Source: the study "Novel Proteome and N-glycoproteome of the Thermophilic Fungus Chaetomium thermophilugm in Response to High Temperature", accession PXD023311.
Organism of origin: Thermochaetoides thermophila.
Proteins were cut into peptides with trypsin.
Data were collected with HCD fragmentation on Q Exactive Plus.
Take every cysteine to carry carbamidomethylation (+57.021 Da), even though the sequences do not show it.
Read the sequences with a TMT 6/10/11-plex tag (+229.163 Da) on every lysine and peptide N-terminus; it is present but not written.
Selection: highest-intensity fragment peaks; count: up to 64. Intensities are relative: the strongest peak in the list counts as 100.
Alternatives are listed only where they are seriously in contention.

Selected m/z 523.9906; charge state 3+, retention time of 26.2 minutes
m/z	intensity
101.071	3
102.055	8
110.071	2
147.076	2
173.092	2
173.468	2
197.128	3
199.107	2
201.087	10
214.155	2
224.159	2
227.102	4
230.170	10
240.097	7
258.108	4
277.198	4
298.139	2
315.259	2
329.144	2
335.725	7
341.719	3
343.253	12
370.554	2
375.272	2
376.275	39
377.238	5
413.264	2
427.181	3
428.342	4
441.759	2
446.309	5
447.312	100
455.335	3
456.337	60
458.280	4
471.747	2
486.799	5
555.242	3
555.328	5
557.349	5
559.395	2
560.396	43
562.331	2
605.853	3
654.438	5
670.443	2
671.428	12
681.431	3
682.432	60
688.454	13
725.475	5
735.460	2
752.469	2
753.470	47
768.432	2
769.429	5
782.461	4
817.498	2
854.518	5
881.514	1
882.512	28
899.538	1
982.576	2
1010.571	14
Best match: LIPEAEQLAK
Match probability: 0.99
Formula: C66[13C]8H126N14[15N]2O20 | Precursor error: -2.8 ppm | Share of listed intensity explained: 85% | Bonds covered: 8 of 9 | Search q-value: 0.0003 | Source protein: 26S proteasome regulatory subunit rpn5-like protein (CTHT_0014020, G0S1L4) | Position in protein: 19-28
Matched peaks: 101.07 is imm Q, 102.06 is imm E, 173.09 is int(EA-CO), 199.11 is int(PE-CO), 201.09 is int(EA), 224.16 is y2(2+), 227.10 is int(PE), 230.17 is tag ion, 240.10 is int(EQ-H2O), 258.11 is int(EQ), 298.14 is int(PEA), 315.26 is a1, 329.14 is int(AEQ), 343.25 is b1, 376.28 is y1, 427.18 is int(PEAE), 428.34 is a2, 447.31 is y2, 456.34 is b2, 555.24 is int(PEAEQ), 560.40 is y3, 654.44 is a4, 670.44 is y4-H2O, 671.43 is y4-NH3, 682.43 is b4, 688.45 is y4, 725.48 is a5, 735.46 is b5-H2O, 753.47 is b5, 817.50 is y5, 854.52 is a6, 882.51 is b6, 982.58 is a7, 1010.57 is b7